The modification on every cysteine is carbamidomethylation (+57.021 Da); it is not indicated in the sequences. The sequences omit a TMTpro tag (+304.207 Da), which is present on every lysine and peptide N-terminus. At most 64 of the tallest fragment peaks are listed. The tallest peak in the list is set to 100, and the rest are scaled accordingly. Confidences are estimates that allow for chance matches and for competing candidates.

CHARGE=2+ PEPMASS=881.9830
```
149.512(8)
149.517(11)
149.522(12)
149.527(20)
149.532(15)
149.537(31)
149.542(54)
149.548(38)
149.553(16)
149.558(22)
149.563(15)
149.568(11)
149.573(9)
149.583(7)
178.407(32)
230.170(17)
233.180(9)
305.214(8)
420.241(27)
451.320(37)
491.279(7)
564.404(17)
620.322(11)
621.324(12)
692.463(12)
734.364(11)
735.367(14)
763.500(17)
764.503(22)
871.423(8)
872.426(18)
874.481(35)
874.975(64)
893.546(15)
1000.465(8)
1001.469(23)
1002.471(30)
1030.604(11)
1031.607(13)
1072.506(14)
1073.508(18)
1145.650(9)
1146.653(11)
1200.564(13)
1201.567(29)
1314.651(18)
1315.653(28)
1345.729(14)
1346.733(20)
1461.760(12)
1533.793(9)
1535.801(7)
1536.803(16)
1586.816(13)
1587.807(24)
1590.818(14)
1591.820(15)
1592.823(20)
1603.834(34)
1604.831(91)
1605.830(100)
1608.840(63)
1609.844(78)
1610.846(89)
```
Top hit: DAENHEAQLK
Confidence in the match: high, 90%
Monoisotopic mass: 1761.9507 Da | Precursor error: +0.4 ppm | Cleavages seen: 9 of 9 | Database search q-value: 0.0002 | Protein: Nuclear migration protein nudC (NUDC, Q9Y266) | Protein positions: 124-133 | Organism: Homo sapiens
Peak identities: {"451.320": "y_1", "564.404": "y_2", "692.463": "y_3", "763.500": "y_4", "420.241": "b_1", "491.279": "b_2", "620.322": "b_3", "734.364": "b_4", "871.423": "b_5", "1000.465": "b_6", "305.214": "whole tag"}

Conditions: Material from Homo sapiens was analysed. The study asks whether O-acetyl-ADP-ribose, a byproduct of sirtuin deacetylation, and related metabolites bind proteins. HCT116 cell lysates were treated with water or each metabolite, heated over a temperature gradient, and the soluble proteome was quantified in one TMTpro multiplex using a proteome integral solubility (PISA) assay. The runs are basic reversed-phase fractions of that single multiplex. Experimental condition: strain: HCT116; material: cell lysate; extract: soluble fraction after 48-58 °C heat gradient; multiplexed treatments: water control, O-acetyl-ADP-ribose, ADP-ribose, nicotinamide, NAD, AMP (1 mM each). Protease for the digest: trypsin. Fragmentation by HCD; spectra measured on Orbitrap Fusion Lumos.